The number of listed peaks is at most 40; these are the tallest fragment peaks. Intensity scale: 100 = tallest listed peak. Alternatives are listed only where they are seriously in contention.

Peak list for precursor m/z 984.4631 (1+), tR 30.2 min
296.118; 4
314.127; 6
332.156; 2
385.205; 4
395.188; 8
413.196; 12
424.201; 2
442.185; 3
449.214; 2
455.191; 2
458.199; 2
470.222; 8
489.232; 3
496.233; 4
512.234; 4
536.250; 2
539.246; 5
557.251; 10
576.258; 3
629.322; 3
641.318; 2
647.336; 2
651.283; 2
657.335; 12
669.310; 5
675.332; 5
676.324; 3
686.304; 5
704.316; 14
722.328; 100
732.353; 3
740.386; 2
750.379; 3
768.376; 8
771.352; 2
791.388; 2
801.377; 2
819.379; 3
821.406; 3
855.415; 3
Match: YVPESVGSF
Assignment confidence: almost certain
Also possible: none
Elemental formula: C46H65N9O15
Calculated monoisotopic mass: 983.4600 Da
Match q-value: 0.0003
Source protein: Semaphorin-4C (SEMA4C, Q9C0C4)
Location: 220-228
Observed mass: 983.456 Da
Residues whose order the peaks leave open: P3-E4
Peaks accounted for:
m/z 722.33: y7
m/z 704.32: y7-H2O
m/z 413.20: internal VPES
m/z 557.25: internal PESVGS
m/z 470.22: internal PESVG
m/z 314.13: internal PES
m/z 675.33: b6
m/z 496.23: y5
m/z 296.12: internal PES-H2O
m/z 576.26: b5
m/z 732.35: b7
m/z 821.41: y8
m/z 489.23: b4
m/z 819.38: b8
m/z 676.32: b6 iso1
m/z 647.34: a6
m/z 801.38: b8-H2O
m/z 791.39: a8

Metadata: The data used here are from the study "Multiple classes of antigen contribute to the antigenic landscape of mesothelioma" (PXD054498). Sample organism: Homo sapiens. Data were acquired on peptides that had not been treated with a protease. The spectra were recorded on Bruker Daltonics timsTOF series.